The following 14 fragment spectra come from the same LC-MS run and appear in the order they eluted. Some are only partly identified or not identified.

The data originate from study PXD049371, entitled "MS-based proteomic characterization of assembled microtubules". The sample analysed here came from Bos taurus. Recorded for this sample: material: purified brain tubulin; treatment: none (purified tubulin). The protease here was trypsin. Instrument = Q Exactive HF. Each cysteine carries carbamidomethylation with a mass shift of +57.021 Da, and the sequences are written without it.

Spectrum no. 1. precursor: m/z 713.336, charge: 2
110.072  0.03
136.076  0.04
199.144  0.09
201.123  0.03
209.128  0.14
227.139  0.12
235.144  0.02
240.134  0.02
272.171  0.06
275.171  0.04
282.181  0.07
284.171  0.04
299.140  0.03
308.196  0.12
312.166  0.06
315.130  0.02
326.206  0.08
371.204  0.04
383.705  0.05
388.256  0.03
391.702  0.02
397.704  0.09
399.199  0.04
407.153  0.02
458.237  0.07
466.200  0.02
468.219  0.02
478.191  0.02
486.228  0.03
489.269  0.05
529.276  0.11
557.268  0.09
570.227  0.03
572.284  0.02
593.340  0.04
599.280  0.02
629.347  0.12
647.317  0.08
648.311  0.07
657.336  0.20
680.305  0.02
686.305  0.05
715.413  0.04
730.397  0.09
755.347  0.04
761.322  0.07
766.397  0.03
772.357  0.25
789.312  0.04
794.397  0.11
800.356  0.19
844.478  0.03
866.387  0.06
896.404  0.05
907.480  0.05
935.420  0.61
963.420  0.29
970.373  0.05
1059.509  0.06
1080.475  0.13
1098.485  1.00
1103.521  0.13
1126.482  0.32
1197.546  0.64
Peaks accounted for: imm H (110.072), imm Y (136.076), b2+ (201.123), b3-H2O+ (282.181), y2+ (312.166), y3+ (399.199), y4-H2O+ (468.219), y4+ (486.228), y5+ (557.268), y6+ (686.305), y7+ (800.356), y8+ (963.420), y9+ (1126.482)
Putative peptide: ISVYYNEASSHK[Formyl] (very low); alternatively ISVYYNEAS[Formyl]SHK (very low); alternatively ISVYYNEASS[Formyl]HK (very low)
The peaks do not settle the modification site.

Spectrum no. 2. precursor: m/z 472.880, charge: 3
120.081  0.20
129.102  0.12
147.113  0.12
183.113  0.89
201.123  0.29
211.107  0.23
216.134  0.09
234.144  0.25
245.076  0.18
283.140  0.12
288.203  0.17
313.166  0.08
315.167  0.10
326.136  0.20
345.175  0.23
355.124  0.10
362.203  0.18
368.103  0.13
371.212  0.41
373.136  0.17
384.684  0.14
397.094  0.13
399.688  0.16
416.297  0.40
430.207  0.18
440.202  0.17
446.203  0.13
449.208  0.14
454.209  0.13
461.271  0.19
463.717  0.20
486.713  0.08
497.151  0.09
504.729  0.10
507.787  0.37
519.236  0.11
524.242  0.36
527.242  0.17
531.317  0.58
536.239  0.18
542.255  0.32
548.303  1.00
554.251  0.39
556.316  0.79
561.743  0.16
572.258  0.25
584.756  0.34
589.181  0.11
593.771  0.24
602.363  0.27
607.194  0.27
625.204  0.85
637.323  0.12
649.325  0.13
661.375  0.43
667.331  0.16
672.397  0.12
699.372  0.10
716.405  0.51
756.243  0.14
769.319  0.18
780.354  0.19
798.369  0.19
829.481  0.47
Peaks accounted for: y1-H2O+ (129.102), y1+ (147.113), a2+ (201.123), b2-H2O+ (211.107), y2-H2O+ (216.134), y2+ (234.144), internal-SVQ (315.167), y3-NH3+ (345.175), y3+ (362.203), b3+ (368.103), internal-D[Cation:Al]EQ (397.094), y4+ (461.271), b4+ (497.151), y5+ (548.303), b5-H2O+ (607.194), b5+ (625.204), b6+ (756.243)
Putative peptide: EVDEQMLSVQSK + an aluminium ion in place of three protons (+23.958 Da) (site open) (fairly high)

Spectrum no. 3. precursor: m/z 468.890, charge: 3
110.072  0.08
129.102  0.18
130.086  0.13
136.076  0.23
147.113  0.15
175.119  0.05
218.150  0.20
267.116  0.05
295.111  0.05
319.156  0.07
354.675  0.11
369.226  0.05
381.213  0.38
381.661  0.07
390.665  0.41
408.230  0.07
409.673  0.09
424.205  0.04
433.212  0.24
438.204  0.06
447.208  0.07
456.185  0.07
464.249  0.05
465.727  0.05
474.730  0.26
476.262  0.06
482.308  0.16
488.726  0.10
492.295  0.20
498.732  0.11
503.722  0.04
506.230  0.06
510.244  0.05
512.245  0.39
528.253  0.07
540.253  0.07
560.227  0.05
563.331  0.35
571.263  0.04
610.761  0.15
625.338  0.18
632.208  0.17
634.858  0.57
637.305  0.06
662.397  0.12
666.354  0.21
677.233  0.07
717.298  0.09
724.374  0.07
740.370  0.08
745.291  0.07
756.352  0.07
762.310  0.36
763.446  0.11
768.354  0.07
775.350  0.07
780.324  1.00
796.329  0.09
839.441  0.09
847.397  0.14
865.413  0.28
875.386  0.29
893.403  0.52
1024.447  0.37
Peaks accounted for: imm H (110.072), y1-H2O+ (129.102), y1-NH3+ (130.086), imm Y (136.076), y1+ (147.113), y2+ (218.150), internal-MY-CO (267.116), internal-MY (295.111), y3+ (381.213), b6-H2O++ (381.661), b6++ (390.665), b7-H2O++ (438.204), b7++ (447.208), b8-H2O++ (503.722), internal-HKFD (528.253), y5+ (625.338), y6+ (740.370), b6-H2O+ (762.310), b6+ (780.324), a7+ (865.413), b7+ (893.403), b8+ (1024.447)
Putative peptide: LDHKFDLMYAK and an aluminium ion in place of three protons (+23.958 Da), position not fixed by the fragments (fairly high)

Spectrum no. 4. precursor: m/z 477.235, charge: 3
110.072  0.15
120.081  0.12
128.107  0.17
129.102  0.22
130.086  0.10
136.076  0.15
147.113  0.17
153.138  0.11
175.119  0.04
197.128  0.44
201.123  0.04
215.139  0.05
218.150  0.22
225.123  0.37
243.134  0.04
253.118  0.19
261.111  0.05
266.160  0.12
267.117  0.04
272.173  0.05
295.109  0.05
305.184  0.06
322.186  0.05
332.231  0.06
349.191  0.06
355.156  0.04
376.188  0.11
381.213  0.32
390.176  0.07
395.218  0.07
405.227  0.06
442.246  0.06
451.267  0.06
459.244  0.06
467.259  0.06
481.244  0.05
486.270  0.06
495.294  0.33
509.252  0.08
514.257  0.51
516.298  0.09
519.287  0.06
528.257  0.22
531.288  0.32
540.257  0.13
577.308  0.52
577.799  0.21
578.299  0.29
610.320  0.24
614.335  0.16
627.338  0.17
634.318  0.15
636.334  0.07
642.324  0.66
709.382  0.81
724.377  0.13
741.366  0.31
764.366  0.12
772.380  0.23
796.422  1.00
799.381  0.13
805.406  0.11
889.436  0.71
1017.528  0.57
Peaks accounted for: imm F (120.081), y1+ (175.119), y2+ (322.186), y3-CH4SO+ (405.227), b8++ (481.244), a4+ (486.270), b4+ (514.257), y4+ (540.257), y5-CH4SO+ (577.308), b5+ (642.324), y6-CH4SO+ (724.377)
Putative peptide: RIS[Formyl]EQFTAM[Oxidation]FR (very low); alternatively [Formyl]-RISEQFTAM[Oxidation]FR (very low)
The peaks do not settle the modification site.

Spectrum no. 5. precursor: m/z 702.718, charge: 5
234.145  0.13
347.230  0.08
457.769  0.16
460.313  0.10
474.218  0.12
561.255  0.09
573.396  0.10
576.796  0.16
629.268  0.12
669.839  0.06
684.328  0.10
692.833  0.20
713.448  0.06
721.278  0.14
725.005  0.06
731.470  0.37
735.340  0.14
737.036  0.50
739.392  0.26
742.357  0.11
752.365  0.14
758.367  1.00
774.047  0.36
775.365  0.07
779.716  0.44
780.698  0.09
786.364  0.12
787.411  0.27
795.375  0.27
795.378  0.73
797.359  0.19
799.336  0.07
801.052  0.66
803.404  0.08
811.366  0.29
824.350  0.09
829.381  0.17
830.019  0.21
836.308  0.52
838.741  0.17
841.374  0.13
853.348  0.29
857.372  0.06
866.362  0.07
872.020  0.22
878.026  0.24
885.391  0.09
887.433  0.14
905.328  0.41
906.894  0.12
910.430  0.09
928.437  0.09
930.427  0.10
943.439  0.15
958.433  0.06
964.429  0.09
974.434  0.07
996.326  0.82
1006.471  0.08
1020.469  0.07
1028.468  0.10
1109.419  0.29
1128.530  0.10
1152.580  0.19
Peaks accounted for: no assignments
Putative peptide: unknown

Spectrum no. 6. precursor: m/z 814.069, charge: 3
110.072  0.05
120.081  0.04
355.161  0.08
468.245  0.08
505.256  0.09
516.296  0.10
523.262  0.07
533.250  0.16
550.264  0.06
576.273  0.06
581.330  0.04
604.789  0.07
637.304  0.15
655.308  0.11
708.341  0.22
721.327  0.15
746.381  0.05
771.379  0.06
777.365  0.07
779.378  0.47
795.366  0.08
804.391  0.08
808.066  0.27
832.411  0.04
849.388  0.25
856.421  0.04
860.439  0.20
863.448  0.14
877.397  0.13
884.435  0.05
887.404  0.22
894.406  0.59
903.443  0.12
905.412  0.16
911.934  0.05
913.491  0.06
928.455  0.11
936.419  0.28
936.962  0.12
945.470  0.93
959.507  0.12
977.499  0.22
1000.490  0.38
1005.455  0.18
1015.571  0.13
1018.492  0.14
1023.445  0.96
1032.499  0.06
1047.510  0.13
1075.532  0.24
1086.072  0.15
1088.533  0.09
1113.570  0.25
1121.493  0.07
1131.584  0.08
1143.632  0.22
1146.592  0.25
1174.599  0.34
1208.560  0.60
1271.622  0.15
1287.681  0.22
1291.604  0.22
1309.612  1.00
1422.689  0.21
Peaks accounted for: imm H (110.072), imm F (120.081), internal-PEQ (355.161), internal-PEQL (468.245), y4+ (523.262), y10++ (576.273), internal-PEQLI (581.330), y11++ (604.789), y5+ (637.304), y12++ (655.308), y6+ (708.341), b6+ (777.365), y7+ (779.378), parent-H2O+++ (808.066), y15++ (832.411), b7-H2O+ (887.404), y8+ (894.406), b7+ (905.412), y17-NH3++ (936.962), y17++ (945.470), b8-H2O+ (1000.490), y9+ (1023.445), b9-H2O+ (1113.570), b9+ (1131.584), y11+ (1208.560), y12-H2O+ (1291.604), y12+ (1309.612), y13+ (1422.689)
Putative peptide: HLFH[Oxidation]PEQLITGKEDAANNYAR (low); alternatively H[Oxidation]LFHPEQLITGKEDAANNYAR (very low)
The peaks do not settle the modification site.

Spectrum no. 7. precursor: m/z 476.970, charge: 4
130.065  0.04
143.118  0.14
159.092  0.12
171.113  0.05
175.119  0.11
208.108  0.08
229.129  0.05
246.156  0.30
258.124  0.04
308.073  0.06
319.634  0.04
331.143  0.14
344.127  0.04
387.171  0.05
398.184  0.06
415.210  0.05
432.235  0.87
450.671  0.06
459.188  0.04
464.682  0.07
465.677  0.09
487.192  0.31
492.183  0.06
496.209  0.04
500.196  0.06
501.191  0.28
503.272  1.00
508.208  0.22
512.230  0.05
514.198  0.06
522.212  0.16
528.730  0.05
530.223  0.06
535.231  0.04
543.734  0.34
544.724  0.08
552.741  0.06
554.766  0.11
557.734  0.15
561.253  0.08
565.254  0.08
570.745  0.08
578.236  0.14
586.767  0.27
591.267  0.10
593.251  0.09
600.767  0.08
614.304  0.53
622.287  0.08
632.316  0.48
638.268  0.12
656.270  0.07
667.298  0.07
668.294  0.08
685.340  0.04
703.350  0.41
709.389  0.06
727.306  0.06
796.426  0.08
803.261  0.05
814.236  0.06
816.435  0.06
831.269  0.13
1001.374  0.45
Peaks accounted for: a2+ (143.118), imm W (159.092), b2+ (171.113), y1+ (175.119), y3-NH3++ (208.108), y2-NH3+ (229.129), y2+ (246.156), y5-H2O++ (319.634), b3+ (331.143), y3-NH3+ (415.210), y3+ (432.235), y4+ (503.272), b5+ (591.267), y5-H2O+ (638.268), y5+ (656.270), y6+ (727.306)
Putative peptide: AVCM[Oxidation]LSNTTAIAEAWAR + an aluminium ion in place of three protons (+23.958 Da) (site open) (fairly high)

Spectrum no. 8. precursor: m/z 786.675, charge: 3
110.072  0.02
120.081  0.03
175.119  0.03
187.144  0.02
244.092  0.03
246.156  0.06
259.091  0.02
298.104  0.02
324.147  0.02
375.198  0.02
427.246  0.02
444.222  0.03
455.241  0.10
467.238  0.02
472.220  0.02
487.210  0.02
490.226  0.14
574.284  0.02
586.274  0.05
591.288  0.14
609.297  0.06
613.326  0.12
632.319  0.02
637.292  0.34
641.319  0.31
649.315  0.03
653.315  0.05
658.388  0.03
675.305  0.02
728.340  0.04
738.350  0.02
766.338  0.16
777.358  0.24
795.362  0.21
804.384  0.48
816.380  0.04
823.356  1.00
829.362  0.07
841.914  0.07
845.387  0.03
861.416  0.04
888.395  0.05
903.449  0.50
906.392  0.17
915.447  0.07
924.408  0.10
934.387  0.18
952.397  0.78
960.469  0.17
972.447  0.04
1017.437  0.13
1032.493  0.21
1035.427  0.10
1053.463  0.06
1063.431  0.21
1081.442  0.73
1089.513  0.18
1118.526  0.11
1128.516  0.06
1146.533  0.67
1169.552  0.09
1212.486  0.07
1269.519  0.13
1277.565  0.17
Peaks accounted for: imm H (110.072), imm F (120.081), y1+ (175.119), internal-GEG (244.092), y2+ (246.156), internal-EE (259.091), internal-HW (324.147), y3+ (375.198), a4+ (427.246), b4+ (455.241), y4-H2O+ (472.220), internal-HWY (487.210), y4+ (490.226), internal-VHWY (586.274), a5+ (613.326), y5+ (637.292), b5+ (641.319), y6+ (766.338), b6+ (804.384), y7+ (823.356), b7+ (903.449), y8-H2O+ (934.387), y8+ (952.397), b8+ (960.469), y9-H2O+ (1063.431), y9+ (1081.442), b9+ (1089.513), b10-H2O+ (1128.516), b10+ (1146.533), y10+ (1212.486), b11+ (1277.565)
Putative peptide: AFVHWYVGEGMEEGEFS[Formyl]EAR (fairly high)

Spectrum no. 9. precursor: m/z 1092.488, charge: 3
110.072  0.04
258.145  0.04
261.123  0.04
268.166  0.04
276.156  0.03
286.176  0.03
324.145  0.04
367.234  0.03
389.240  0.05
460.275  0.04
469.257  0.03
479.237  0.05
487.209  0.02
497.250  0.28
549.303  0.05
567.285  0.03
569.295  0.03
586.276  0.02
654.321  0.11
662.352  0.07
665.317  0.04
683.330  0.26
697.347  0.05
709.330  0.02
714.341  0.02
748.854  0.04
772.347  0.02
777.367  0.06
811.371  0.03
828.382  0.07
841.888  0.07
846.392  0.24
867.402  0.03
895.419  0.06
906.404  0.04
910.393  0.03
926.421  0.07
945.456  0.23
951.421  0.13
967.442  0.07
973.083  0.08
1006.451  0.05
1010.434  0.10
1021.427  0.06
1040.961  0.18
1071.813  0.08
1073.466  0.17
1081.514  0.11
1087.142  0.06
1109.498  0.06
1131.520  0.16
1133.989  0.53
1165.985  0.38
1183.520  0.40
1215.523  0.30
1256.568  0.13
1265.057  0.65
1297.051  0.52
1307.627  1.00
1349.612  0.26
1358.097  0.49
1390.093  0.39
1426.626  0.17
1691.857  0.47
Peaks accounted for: imm H (110.072), y2-H2O+ (258.145), b2+ (261.123), y2+ (276.156), y3+ (389.240), y4+ (460.275), a4+ (469.257), b4-H2O+ (479.237), internal-HWY (487.209), b4+ (497.250), y10++ (567.285), internal-VHWY (586.276), y6+ (662.352), b5-H2O+ (665.317), b5+ (683.330), y13++ (748.854), y7+ (777.367), b6-H2O+ (828.382), y15++ (841.888), b6+ (846.392), y16++ (906.404), b7+ (945.456), b9+ (1131.520), y21-CH4SO++ (1133.989), y21++ (1165.985), y22-CH4SO++ (1183.520), y22++ (1215.523), y23-CH4SO++ (1265.057), y23++ (1297.051), y12+ (1349.612), y24-CH4SO++ (1358.097), y24++ (1390.093)
Putative peptide: [Acetyl]-AFVHWYVGEGM[Oxidation]EEGEFSEAREDMAALEK (medium)

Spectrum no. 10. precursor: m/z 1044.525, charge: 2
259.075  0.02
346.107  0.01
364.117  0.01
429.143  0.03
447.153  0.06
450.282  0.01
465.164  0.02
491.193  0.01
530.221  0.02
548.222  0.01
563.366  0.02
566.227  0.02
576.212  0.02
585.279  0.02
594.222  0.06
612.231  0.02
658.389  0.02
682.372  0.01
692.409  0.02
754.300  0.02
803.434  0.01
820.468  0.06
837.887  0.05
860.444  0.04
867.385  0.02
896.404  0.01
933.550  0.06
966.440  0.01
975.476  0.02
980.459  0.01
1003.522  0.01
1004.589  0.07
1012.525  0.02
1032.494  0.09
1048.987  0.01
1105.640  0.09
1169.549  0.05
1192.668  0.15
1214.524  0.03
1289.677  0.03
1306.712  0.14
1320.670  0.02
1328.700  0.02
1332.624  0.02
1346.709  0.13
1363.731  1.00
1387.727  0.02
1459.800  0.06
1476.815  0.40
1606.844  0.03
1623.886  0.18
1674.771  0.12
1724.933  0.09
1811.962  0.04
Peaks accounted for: b2-H2O+ (259.075), b3-H2O+ (346.107), b3+ (364.117), b4-H2O+ (447.153), y3+ (450.282), b4+ (465.164), y4+ (563.366), b5-H2O+ (594.222), b5+ (612.231), y12++ (682.372), y5+ (692.409), y6-NH3+ (803.434), y6+ (820.468), y7+ (933.550), y8+ (1004.589), parent-CH4SO++ (1012.525), y9+ (1105.640), y10+ (1192.668), y11-NH3+ (1289.677), y11+ (1306.712), y12-NH3+ (1346.709), y12+ (1363.731), y13-NH3+ (1459.800), y13+ (1476.815), y14-NH3+ (1606.844), y14+ (1623.886), y15+ (1724.933), y16+ (1811.962)
Putative peptide: [Acetyl]-M[Oxidation]SSTFIGNSTAIQELFKR (fairly high)

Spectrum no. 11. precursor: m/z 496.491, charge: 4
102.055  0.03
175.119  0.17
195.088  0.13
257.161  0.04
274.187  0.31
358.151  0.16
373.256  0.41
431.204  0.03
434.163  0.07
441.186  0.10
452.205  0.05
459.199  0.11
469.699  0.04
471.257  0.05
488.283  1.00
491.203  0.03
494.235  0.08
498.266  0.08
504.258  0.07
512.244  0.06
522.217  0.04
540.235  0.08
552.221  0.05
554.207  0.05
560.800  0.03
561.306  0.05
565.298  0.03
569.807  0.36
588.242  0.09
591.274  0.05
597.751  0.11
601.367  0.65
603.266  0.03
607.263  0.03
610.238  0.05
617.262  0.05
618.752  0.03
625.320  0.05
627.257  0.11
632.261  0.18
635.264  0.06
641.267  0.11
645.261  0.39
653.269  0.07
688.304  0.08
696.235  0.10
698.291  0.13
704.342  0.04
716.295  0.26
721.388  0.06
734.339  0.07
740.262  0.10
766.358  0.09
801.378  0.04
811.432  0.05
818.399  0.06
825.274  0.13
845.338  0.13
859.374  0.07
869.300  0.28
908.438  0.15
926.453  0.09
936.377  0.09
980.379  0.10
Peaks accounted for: imm E (102.055), y1+ (175.119), b2+ (195.088), y2-NH3+ (257.161), y2+ (274.187), b3+ (358.151), y3+ (373.256), a4+ (431.204), b4-H2O+ (441.186), b4+ (459.199), y4-H2O+ (494.235), y9-H2O++ (504.258), y4+ (512.244), y10-H2O++ (560.800), y10++ (569.807), b5+ (588.242), y5+ (625.320), b6-H2O+ (627.257), b6+ (645.261), a7+ (688.304), b7-H2O+ (698.291), b7+ (716.295), y7+ (811.432), b8+ (845.338), y8-H2O+ (908.438), y8+ (926.453)
Putative peptide: GHYTEGAELVDSVLDVVR with an aluminium ion in place of three protons (+23.958 Da) (unlocalised) (fairly high)

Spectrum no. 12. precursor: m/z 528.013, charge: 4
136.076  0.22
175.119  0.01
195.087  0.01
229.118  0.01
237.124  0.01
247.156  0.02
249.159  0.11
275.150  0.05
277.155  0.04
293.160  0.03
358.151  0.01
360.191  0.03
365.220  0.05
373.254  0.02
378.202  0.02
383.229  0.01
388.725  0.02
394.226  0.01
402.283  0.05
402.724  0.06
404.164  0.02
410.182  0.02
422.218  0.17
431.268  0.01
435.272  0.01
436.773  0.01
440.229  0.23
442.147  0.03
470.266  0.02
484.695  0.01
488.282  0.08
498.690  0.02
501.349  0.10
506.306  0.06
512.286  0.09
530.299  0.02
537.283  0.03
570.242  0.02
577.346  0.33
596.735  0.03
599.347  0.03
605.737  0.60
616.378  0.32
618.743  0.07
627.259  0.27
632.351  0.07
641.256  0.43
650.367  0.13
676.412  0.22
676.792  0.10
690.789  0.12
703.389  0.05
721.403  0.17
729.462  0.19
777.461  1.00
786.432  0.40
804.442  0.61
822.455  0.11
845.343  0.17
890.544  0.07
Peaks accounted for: imm Y (136.076), b2+ (195.087), b3+ (358.151), y3+ (402.283), b8++ (442.147), b9++ (498.690), y4+ (501.349), b11-H2O++ (596.735), y5-NH3+ (599.347), b11++ (605.737), y5+ (616.378), b12++ (641.256), b13++ (690.789), y6+ (729.462)
Putative peptide: GHYTEGAELVDAVLDVVRK and a calcium ion in place of two protons (+37.947 Da), position not fixed by the fragments (fairly high)

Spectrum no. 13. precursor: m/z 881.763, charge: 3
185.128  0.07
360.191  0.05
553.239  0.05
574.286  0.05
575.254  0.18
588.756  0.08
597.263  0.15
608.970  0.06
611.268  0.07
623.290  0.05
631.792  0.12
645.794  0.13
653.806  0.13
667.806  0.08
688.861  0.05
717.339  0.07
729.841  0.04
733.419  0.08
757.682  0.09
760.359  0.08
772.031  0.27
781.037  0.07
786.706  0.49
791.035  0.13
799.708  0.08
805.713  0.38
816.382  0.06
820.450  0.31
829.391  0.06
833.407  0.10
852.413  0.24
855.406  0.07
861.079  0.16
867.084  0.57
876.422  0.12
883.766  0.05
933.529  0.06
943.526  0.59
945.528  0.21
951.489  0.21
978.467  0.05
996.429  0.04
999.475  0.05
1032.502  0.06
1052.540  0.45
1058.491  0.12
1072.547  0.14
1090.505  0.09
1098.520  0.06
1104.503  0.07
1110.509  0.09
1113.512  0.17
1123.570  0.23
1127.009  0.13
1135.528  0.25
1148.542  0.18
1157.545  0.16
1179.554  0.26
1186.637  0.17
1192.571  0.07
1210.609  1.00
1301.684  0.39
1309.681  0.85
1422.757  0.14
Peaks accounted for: b2+ (185.128), b11++ (611.268), b12++ (667.806), b13++ (717.339), y7+ (733.419), y22+++ (786.706), y8+ (820.450), y9+ (951.489), y10+ (1052.540), y11+ (1123.570), y22++ (1179.554), y12+ (1210.609), y13+ (1309.681), y14+ (1422.757)
Putative peptide: LATPTYGDLNHLVSATMSGVTTSLR with a calcium ion in place of two protons (+37.947 Da) (unlocalised) (low)

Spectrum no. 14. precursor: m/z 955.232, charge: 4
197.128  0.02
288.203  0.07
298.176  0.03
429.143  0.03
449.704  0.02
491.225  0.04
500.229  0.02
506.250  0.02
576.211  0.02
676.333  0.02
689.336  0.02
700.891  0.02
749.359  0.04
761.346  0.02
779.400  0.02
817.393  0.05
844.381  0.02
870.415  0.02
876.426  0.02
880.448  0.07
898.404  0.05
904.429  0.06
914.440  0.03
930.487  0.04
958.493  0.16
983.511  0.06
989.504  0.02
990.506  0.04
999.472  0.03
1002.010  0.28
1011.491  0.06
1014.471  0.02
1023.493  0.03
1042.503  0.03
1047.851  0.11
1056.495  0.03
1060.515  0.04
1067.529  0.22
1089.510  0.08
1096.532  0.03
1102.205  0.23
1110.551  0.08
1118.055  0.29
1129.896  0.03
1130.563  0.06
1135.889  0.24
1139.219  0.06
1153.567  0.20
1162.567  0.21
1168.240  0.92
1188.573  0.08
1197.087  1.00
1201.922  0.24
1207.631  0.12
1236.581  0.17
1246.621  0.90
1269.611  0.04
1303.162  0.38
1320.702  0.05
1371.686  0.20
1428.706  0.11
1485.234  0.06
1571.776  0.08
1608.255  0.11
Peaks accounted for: b2-H2O+ (197.128), y2+ (288.203), b3-H2O+ (298.176), y13-H2O++ (779.400), y32++++ (876.426), y15-H2O++ (880.448), y16-NH3++ (930.487), y17-H2O++ (958.493), y27+++ (990.506), y18++ (1002.010), y29+++ (1047.851), y19++ (1067.529), y30+++ (1102.205), y20++ (1118.055), y31+++ (1135.889), b32+++ (1139.219), y21++ (1153.567), y32+++ (1168.240), y22-NH3++ (1188.573), y22++ (1197.087), y33+++ (1201.922), y23++ (1246.621), y24++ (1303.162), y25++ (1371.686), y26++ (1428.706), y27++ (1485.234)
Putative peptide: LTTPTYGDLNHLVSATMS[Dehydrated]GVTTCLRFP[Oxidation]GQLNADLR (low); alternatively LTTPTYGDLNHLVSATM[Oxidation]S[Dehydrated]GVTTCLRFPGQLNADLR (very low); alternatively LTTPTYGDLNHLVSATM[Oxidation]SGVTT[Dehydrated]CLRFPGQLNADLR (very low); alternatively LTTPTYGDLNHLVSATM[Oxidation]SGVT[Dehydrated]TCLRFPGQLNADLR (very low)
The peaks do not settle the modification site.